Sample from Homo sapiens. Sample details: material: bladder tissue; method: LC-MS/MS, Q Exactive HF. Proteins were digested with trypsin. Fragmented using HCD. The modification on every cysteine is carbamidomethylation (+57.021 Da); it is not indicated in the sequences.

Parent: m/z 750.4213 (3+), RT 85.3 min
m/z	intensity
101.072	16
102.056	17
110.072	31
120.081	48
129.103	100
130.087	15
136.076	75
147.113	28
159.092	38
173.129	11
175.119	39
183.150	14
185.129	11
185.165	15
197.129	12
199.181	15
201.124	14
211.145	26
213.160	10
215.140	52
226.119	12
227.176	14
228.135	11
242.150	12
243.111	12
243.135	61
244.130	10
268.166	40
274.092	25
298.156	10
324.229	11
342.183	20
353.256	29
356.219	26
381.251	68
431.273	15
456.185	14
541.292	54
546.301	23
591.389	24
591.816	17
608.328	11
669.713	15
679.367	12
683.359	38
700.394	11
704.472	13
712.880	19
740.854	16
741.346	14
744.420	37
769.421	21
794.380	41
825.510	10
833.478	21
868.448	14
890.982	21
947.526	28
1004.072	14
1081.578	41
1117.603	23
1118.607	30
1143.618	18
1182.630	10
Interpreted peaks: 175.119 = y1; 431.273 = y3; 546.301 = y4; 683.359 = y5; 342.183 = y5(2+); 1081.578 = y9; 541.292 = y9(2+); 1182.630 = y10; 591.816 = y10(2+); 712.880 = y12(2+); 769.421 = y13(2+); 890.982 = y15(2+); 947.526 = y16(2+); 1004.072 = y17(2+); 669.713 = y17(3+); 243.135 = b2; 356.219 = b3; 825.510 = b7; 102.056 = a1; 215.140 = a2; 744.420 = precursor-H2O(3+); 101.072 = immonium Q; 110.072 = immonium H
What it could be: {"ELLLDKLLETPSTLHDQKR": "99%"}
Molecular formula: C99H169N27O32 | Species: Homo sapiens | Observed mass: 2248.242 Da | Residues the ladder does not order: E1-L2, D5-K6, L8-E9, P11-L14, Q17-K18